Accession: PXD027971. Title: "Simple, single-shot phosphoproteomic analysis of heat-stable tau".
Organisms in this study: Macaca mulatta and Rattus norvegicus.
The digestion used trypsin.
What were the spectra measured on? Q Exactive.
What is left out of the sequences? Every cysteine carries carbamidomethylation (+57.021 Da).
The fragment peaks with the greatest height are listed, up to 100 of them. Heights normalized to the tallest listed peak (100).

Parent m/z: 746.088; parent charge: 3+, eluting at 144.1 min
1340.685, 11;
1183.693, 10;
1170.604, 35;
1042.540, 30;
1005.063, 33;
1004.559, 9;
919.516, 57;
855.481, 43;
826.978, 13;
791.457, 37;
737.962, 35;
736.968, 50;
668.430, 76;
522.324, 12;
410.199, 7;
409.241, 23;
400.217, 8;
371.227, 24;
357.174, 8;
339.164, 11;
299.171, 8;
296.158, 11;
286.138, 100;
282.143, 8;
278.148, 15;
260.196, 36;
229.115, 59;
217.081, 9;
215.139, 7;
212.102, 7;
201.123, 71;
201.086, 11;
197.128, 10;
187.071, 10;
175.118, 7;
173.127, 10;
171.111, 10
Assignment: VEGLGAGAGGAGRPFGLTPPTILK [highly likely]
Mods: none; Elemental formula: C101H166N28O29; Cleavages seen: 9 of 23; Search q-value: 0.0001; Protein match: SH3 and multiple ankyrin repeat domains protein 3 (SHANK3, F7G443); Location: 1586-1609; Measured neutral mass: 2235.242 Da
Peak assignments: 286.138: b3, 668.430: y6, 201.123: a2, 229.115: b2, 919.516: y20^2+, 855.481: y18^2+, 791.457: y16^2+, 260.196: y2, 409.241: int. LTPP, 278.148: int. TPP-H2O, 826.978: y17^2+, 522.324: int. PPTIL, 296.158: int. TPP, 187.071: int. EG, 171.111: int. GL, 197.128: int. LT-H2O, 1183.693: y11, 1004.559: y22^2+, 357.174: int. EGLG, 299.171: int. GLGA, 215.139: int. LT